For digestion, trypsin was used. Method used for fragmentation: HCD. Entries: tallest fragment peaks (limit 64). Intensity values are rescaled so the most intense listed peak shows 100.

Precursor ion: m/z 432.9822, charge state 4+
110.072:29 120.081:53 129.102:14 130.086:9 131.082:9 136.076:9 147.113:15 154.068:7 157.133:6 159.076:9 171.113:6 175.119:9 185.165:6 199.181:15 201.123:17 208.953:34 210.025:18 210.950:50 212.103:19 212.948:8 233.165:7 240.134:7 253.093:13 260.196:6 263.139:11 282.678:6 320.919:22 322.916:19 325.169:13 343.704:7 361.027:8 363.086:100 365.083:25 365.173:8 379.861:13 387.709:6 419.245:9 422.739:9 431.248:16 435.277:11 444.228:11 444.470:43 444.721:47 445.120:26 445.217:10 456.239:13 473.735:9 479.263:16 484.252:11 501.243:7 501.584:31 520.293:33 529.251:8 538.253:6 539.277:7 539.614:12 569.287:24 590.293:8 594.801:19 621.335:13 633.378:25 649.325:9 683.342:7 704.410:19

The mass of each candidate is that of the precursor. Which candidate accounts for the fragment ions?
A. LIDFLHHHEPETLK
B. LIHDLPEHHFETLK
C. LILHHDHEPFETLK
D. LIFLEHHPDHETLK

Best fit: B
The b and y ions that match come to 4 for A, 11 for B, 4 for C and 4 for D.

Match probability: 0.99
Explained peaks: 110.072 = immonium H, 120.081 = immonium F, 129.102 = y1-H2O, 130.086 = y1-NH3, 147.113 = y1, 199.181 = a2, 240.134 = b4²⁺, 260.196 = y2, 379.861 = y9³⁺, 387.709 = y6²⁺, 456.239 = y7²⁺, 479.263 = b4, 501.584 = y12³⁺, 539.277 = y13³⁺, 539.614 = y13³⁺ 13C, 569.287 = y9²⁺, 683.342 = y11²⁺